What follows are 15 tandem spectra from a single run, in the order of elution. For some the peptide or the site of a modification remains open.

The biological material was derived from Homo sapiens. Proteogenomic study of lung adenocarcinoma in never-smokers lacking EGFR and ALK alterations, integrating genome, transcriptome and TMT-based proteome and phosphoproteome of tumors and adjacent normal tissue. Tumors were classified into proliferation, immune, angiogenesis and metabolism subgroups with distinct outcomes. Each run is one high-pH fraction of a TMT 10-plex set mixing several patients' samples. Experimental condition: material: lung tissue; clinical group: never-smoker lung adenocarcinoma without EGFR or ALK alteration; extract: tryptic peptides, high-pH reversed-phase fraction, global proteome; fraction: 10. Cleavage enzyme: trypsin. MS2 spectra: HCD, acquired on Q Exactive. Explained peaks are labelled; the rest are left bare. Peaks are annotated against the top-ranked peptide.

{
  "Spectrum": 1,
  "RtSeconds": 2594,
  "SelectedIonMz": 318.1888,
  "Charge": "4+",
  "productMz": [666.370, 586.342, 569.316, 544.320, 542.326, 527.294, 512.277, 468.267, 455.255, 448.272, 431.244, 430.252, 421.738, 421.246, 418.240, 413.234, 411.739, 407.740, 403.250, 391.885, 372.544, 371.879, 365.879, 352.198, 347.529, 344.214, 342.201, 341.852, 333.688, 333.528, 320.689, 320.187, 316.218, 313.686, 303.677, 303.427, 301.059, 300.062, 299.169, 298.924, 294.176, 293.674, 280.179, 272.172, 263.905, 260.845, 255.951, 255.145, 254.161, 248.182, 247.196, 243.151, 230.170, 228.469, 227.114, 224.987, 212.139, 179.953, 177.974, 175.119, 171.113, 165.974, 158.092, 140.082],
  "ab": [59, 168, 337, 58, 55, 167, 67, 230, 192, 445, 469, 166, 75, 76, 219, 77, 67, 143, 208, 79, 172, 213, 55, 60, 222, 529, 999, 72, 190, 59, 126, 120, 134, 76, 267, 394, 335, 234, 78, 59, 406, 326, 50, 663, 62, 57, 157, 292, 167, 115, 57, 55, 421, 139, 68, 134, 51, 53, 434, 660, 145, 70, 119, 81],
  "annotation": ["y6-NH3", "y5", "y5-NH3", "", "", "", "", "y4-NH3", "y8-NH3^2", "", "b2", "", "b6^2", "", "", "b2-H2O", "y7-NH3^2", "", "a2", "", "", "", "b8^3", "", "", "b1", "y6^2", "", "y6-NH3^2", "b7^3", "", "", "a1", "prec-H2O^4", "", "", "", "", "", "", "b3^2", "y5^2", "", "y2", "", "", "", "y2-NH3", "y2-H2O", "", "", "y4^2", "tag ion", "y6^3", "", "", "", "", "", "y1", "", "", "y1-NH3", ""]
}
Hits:
1) [+229.1629]-NSRPTGRPR, 99%

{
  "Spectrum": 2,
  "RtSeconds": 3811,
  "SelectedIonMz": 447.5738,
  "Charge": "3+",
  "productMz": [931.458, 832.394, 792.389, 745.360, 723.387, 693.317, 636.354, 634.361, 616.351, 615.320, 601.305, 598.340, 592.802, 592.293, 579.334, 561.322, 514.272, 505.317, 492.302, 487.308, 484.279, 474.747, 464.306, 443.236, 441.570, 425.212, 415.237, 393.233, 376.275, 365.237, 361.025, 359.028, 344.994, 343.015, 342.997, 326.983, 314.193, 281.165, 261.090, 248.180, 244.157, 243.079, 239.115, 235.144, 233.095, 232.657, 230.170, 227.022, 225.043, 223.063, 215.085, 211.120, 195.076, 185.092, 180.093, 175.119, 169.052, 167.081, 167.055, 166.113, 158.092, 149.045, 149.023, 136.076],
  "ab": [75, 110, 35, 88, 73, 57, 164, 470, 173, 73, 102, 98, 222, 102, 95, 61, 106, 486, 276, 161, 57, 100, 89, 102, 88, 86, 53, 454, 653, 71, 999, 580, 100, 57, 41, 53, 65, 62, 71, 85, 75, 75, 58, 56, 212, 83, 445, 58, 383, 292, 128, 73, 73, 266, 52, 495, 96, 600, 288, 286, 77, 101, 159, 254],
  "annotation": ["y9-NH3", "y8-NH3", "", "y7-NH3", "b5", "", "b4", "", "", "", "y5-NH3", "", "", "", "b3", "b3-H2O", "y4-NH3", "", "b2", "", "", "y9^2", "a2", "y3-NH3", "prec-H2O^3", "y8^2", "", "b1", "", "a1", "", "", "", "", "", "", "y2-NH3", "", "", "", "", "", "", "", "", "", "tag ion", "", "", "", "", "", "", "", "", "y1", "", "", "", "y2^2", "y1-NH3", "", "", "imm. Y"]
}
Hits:
1) [+229.1629]-YVSGSSAERR, 99%

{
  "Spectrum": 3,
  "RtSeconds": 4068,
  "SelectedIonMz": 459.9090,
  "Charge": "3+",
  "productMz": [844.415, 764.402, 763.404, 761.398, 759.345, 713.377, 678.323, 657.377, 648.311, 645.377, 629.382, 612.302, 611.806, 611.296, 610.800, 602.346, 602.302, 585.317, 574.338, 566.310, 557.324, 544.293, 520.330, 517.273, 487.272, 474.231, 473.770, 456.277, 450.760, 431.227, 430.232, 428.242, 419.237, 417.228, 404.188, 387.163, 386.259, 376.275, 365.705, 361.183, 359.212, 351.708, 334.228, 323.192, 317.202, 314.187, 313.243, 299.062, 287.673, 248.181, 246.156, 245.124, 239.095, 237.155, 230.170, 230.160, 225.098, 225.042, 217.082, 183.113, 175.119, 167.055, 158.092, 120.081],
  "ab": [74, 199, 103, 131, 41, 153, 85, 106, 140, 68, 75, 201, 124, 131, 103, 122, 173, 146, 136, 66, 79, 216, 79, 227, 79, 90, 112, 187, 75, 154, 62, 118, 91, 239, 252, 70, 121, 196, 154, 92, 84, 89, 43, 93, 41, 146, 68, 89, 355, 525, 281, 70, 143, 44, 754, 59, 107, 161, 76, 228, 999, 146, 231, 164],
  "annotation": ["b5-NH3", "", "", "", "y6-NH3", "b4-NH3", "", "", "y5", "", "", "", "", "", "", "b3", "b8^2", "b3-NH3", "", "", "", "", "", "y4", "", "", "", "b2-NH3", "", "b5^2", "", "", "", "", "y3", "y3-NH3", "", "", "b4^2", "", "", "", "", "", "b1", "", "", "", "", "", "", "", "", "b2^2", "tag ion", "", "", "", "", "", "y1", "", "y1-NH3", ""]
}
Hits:
1) [+229.1629]-SREQMINDR, 99%

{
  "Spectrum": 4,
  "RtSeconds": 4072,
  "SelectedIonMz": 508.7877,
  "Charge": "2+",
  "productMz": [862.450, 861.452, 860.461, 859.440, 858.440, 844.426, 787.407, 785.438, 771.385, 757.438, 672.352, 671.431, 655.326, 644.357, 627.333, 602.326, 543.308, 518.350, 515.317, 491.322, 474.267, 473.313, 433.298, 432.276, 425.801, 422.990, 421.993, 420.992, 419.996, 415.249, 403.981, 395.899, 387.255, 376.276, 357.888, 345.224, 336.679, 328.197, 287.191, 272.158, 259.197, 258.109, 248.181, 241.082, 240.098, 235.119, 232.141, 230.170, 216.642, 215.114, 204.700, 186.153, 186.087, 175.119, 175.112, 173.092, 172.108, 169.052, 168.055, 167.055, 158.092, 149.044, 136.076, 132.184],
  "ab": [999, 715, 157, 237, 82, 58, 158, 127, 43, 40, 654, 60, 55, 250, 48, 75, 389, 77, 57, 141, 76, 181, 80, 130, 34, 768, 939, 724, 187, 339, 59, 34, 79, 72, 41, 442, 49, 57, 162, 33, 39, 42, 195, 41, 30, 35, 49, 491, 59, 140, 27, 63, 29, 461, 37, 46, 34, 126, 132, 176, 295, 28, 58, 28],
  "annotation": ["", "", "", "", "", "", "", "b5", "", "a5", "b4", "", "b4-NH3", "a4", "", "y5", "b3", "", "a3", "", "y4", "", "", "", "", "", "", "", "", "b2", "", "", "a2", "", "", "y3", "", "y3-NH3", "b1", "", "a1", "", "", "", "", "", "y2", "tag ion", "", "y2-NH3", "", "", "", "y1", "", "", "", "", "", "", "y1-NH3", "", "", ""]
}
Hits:
1) [+229.1629]-GQQELGR, 99%

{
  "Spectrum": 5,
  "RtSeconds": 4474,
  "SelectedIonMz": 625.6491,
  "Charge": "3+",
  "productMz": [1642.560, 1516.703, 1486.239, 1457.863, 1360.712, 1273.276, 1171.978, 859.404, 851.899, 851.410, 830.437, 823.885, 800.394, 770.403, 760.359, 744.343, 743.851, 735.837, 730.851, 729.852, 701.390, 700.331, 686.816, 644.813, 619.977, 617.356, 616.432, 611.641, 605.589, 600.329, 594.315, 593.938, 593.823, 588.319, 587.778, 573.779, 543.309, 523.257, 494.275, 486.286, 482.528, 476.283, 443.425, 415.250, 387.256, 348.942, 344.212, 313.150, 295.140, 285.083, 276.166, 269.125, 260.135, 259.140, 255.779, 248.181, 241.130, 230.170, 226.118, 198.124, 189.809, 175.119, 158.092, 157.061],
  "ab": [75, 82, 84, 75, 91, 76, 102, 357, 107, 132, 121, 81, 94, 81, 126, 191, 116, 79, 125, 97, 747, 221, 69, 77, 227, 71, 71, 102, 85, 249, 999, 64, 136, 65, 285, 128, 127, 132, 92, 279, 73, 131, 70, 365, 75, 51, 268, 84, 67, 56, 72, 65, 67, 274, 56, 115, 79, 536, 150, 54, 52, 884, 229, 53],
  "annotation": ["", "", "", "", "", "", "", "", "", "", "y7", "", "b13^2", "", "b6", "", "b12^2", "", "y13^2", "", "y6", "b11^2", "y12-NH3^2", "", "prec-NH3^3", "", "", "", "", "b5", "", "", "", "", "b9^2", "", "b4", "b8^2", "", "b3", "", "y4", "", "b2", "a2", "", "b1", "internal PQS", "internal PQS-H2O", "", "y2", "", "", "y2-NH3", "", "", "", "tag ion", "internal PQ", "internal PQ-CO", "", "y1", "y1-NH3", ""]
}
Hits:
1) [+229.1629]-NAAGGC[+57.0215]EREPQSLTR, 99%

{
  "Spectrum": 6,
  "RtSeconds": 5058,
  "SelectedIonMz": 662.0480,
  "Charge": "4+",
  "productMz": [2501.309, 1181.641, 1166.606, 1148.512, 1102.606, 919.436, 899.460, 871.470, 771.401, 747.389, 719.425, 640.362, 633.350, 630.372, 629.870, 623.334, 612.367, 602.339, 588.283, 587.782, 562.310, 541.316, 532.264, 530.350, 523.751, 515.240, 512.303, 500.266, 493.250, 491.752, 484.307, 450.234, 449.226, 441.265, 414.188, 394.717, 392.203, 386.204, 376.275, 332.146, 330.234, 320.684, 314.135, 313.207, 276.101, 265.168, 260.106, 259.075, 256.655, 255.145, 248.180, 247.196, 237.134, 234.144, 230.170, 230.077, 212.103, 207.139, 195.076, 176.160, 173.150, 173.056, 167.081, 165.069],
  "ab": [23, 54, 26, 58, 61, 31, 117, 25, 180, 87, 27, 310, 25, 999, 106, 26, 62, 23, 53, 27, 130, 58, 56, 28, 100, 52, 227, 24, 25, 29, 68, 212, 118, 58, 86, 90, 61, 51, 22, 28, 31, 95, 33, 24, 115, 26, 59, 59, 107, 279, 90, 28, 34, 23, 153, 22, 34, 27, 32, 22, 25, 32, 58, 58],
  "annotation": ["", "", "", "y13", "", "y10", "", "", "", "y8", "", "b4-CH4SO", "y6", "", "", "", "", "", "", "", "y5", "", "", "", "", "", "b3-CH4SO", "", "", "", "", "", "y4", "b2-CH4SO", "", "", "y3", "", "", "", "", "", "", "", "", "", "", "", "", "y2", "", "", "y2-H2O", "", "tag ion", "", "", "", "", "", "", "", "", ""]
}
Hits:
1) [+229.1629]-M[+15.9949]QAQM[+15.9949]QMQMQGGDGDGGALGHHV, 30%
2) [+229.1629]-M[+15.9949]QAQMQM[+15.9949]QMQGGDGDGGALGHHV, 20%
3) [+229.1629]-M[+15.9949]QAQMQMQM[+15.9949]QGGDGDGGALGHHV, 15%
4) [+229.1629]-MQAQM[+15.9949]QM[+15.9949]QMQGGDGDGGALGHHV, 10%
5) none of these, 25%
The peaks do not settle the modification site.

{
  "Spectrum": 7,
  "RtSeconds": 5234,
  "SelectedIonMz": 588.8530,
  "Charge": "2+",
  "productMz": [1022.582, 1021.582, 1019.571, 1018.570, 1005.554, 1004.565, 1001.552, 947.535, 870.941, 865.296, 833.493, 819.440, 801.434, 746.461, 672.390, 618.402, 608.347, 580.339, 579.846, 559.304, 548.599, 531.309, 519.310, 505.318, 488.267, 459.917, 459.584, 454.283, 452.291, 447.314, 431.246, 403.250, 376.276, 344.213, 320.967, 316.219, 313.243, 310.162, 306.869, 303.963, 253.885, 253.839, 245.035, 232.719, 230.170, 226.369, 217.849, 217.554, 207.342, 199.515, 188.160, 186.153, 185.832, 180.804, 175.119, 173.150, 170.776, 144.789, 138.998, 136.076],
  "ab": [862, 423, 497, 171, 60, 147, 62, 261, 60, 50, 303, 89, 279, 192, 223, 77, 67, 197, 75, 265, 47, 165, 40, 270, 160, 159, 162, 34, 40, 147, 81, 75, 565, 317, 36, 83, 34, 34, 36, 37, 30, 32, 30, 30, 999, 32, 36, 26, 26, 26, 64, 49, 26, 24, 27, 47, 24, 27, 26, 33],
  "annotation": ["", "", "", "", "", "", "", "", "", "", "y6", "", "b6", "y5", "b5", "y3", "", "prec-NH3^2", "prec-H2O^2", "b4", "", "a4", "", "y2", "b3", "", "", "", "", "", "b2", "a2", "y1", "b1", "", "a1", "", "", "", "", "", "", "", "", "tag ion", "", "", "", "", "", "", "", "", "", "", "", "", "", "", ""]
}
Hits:
1) [+229.1629]-NSGALEK[+229.1629], 99%

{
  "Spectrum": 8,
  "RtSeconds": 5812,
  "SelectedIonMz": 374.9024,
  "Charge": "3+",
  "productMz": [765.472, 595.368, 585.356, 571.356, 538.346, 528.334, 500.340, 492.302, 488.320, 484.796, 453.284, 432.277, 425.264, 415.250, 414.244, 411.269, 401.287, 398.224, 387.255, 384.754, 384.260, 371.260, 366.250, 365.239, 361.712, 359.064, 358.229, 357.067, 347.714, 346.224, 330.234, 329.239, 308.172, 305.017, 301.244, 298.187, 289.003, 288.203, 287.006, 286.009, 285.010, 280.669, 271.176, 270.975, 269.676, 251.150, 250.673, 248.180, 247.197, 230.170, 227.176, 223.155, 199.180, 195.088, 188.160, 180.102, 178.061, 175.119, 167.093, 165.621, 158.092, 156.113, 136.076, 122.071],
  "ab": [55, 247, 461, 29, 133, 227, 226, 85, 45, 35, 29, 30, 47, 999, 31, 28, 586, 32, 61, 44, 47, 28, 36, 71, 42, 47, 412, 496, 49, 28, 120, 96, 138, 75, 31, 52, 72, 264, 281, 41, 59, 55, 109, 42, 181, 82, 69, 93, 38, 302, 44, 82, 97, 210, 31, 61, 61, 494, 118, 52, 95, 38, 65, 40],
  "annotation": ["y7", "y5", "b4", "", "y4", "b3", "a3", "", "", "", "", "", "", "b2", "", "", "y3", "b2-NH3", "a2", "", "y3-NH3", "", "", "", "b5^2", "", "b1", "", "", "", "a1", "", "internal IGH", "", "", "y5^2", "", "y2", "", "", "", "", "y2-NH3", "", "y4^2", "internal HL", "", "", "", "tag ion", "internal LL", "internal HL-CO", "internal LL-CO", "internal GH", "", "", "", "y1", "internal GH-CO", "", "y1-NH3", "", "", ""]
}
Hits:
1) [+229.1629]-QGIGHLLR, 99%

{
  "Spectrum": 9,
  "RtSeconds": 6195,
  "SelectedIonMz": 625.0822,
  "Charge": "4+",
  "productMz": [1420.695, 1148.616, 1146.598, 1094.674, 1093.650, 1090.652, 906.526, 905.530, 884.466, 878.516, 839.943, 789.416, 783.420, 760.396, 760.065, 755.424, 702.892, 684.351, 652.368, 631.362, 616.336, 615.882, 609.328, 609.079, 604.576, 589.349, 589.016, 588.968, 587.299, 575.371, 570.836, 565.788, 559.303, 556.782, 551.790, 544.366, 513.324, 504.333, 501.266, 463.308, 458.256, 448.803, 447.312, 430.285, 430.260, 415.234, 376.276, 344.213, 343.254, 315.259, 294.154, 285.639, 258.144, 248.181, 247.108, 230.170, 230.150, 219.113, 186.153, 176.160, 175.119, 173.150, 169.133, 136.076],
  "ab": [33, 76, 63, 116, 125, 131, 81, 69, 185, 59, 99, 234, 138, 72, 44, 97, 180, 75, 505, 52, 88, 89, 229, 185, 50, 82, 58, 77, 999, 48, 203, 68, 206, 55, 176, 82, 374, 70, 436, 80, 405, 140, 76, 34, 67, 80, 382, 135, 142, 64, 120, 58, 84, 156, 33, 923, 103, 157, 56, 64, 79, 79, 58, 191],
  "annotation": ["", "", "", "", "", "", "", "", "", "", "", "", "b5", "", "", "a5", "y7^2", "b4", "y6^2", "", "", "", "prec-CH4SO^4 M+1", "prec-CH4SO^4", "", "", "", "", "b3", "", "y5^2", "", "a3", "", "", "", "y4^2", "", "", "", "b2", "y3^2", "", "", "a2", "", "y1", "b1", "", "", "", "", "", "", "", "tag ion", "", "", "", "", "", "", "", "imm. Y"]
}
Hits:
1) [+229.1629]-NNEPVM[+15.9949]YTYDEYK[+229.1629]K[+229.1629], 90%

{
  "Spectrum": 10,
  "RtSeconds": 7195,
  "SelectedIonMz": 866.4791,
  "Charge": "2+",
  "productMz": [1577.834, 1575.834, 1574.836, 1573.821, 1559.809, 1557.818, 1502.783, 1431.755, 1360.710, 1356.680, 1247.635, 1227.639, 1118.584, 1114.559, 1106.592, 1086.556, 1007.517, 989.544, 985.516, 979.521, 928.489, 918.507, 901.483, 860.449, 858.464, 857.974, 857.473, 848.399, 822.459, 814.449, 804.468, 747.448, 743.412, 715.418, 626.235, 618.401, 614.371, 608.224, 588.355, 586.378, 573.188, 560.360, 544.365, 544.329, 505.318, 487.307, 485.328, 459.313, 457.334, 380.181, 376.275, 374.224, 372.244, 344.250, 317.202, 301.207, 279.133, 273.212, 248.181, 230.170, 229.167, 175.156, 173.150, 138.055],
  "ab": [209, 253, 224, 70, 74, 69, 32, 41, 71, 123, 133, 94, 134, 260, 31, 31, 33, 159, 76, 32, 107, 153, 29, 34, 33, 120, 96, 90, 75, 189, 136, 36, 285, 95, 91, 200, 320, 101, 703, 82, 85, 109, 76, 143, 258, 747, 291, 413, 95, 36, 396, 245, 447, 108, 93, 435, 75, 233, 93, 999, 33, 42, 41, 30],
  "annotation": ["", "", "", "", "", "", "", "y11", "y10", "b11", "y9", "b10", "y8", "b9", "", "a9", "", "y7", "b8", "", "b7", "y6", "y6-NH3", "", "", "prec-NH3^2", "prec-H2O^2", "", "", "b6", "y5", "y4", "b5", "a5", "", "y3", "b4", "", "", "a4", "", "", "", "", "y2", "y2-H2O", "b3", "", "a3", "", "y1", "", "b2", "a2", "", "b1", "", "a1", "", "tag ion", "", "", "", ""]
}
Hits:
1) [+229.1629]-AALEEANGEIEK[+229.1629], 99%

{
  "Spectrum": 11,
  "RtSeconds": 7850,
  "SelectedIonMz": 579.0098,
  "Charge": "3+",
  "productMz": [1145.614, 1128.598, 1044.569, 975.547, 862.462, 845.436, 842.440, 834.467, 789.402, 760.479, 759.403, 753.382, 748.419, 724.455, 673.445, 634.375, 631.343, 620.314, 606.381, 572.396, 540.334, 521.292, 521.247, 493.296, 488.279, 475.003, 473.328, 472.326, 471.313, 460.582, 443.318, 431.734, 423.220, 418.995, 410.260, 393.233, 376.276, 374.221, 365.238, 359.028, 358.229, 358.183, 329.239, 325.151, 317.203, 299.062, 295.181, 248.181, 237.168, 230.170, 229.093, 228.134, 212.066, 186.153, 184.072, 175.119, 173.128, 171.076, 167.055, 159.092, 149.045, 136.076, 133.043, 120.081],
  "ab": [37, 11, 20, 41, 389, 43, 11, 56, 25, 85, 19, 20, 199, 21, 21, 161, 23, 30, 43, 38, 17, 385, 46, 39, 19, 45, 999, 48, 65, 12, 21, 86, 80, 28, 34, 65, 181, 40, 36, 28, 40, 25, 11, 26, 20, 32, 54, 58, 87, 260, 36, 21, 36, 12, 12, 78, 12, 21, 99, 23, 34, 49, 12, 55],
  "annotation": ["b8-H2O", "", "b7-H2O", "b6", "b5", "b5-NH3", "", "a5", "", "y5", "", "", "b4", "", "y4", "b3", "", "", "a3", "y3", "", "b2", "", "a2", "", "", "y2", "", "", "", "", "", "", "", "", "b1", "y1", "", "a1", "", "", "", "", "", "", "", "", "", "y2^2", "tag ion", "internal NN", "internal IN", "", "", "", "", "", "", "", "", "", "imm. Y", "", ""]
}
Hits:
1) [+229.1629]-YQINNISTVPK[+229.1629], 99%

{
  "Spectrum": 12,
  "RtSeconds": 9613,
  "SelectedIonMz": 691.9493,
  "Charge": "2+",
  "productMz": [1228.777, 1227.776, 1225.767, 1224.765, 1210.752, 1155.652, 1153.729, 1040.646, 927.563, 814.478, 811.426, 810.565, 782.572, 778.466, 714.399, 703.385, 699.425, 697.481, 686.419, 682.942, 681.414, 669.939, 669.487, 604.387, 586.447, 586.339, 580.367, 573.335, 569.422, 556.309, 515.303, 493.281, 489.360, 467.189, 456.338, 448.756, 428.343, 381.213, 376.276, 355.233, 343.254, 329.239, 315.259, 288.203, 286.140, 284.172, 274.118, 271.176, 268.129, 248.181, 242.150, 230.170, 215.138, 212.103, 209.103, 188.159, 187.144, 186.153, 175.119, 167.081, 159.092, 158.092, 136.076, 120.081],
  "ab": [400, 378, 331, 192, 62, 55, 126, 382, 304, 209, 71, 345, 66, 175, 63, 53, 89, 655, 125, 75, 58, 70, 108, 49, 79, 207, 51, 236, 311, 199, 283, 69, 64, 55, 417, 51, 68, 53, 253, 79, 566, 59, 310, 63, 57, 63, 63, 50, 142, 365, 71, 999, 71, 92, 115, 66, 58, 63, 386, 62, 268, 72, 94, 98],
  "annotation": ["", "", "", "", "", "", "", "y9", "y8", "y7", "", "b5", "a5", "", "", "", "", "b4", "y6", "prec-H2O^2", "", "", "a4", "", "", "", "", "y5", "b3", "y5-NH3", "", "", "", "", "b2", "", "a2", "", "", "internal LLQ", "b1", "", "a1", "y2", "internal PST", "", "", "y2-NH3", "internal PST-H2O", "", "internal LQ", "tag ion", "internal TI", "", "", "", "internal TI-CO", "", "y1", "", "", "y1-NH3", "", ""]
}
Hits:
1) [+229.1629]-LLLQIPSTIR, 99%

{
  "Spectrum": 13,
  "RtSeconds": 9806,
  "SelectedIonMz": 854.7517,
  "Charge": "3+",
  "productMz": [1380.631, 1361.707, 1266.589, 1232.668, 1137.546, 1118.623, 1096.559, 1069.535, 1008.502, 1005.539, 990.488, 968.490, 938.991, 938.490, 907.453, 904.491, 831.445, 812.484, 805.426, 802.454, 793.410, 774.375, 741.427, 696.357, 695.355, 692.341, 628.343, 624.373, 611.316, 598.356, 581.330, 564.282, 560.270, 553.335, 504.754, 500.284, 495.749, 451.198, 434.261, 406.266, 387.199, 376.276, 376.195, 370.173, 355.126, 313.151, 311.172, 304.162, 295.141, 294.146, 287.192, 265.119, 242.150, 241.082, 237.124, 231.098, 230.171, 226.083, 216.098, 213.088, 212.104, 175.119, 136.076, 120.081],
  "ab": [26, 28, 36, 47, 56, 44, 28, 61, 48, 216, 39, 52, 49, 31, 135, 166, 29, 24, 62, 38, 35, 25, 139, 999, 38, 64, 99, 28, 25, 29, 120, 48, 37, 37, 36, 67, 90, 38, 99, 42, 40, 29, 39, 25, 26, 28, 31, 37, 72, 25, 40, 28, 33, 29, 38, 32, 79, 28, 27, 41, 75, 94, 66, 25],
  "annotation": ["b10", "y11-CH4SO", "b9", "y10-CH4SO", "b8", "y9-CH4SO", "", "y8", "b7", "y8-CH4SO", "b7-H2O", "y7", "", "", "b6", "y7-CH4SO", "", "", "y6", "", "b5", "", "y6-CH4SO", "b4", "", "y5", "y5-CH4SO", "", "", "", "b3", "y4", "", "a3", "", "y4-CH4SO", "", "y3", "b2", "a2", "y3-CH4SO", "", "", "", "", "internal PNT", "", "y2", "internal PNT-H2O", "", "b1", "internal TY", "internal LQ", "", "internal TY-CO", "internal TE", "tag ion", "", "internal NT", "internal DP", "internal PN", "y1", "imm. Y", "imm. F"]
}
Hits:
1) [+229.1629]-GFFDPNTEENLTYLQLM[+15.9949]ER, 99%

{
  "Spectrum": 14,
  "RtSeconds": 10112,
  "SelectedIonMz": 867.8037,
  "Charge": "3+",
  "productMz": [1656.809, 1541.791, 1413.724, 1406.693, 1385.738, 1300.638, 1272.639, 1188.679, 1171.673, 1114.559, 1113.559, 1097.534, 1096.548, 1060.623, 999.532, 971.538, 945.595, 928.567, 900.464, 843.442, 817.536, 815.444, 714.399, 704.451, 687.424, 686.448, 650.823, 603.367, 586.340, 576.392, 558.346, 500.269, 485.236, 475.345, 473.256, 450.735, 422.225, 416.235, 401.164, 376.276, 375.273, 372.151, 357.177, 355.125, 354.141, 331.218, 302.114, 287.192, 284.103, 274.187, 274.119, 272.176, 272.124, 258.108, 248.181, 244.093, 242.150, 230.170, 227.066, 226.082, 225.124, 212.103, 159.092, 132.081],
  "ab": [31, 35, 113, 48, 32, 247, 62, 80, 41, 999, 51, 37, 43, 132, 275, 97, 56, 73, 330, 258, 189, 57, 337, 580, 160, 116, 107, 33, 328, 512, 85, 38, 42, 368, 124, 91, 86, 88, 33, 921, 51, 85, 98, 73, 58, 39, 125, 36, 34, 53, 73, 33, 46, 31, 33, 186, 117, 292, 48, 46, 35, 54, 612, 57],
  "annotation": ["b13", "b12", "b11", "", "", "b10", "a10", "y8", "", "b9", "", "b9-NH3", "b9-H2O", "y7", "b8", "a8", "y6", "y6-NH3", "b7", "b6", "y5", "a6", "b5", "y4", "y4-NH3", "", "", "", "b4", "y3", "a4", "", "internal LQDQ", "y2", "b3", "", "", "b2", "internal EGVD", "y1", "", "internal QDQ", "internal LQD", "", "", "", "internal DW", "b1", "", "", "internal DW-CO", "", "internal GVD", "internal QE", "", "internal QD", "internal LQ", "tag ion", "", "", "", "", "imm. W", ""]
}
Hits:
1) [+229.1629]-GEGLQEGVDWLQDQIQTVK[+229.1629], 99%

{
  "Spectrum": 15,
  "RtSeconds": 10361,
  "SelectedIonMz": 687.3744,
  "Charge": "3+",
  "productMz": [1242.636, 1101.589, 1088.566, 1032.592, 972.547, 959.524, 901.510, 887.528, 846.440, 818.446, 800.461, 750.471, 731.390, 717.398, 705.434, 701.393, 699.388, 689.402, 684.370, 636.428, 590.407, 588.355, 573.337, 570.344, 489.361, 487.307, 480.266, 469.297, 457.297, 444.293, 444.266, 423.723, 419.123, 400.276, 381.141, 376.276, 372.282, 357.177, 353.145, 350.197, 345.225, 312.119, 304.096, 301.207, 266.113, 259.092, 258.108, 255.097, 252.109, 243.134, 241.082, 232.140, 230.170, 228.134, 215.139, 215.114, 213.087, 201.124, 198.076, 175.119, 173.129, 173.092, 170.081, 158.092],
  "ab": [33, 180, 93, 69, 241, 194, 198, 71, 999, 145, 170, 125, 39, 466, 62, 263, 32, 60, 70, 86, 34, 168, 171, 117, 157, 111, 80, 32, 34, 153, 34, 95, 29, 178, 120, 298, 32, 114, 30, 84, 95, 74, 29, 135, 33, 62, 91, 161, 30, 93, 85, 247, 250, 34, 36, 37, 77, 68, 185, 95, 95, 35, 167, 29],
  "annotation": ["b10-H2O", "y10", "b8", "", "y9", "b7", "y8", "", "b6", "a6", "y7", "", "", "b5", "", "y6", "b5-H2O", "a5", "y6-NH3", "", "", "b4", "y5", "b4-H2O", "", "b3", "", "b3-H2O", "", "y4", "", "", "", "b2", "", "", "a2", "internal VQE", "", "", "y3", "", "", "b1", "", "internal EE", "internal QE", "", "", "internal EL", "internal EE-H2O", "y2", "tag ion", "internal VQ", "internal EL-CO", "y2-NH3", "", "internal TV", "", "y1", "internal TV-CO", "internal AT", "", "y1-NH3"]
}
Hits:
1) [+229.1629]-AVSTEELEATVQEVLGR, 99%